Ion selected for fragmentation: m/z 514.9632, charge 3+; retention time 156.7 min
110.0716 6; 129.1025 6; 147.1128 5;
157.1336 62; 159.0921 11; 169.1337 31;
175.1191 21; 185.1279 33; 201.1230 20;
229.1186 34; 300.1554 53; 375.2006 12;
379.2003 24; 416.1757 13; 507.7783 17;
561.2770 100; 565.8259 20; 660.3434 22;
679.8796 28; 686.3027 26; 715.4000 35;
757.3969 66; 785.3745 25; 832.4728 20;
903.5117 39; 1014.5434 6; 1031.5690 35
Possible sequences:
* IADLVQASVKELEK | 0.99
Molecular formula: C68H119N17O23
Error: +0.8 ppm
Bonds covered: 8 of 13
Source protein: Glutamyl-tRNA(Gln) amidotransferase subunit A (gatA, Q88PB9)
Residues: 273-286
Organism: Pseudomonas putida
Precursor neutral mass: 1541.868 Da
Order taken from the database: S8-E13
Fragment annotation: 157.1336 a2, 300.1554 b3, 903.5117 y8, 715.4000 y13++, 1031.5690 y9, 229.1186 DL internal, 185.1279 b2, 679.8796 y12++, 201.1230 DL-CO internal, 565.8259 y10++, 832.4728 y7, 507.7783 y9-NH3++, 1014.5434 y9-NH3, 129.1025 y1-H2O, 147.1128 y1

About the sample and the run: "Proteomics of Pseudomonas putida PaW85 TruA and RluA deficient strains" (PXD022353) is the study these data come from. This one is from Pseudomonas putida KT2440. Digest: trypsin. The instrument in this experiment was LTQ Orbitrap XL.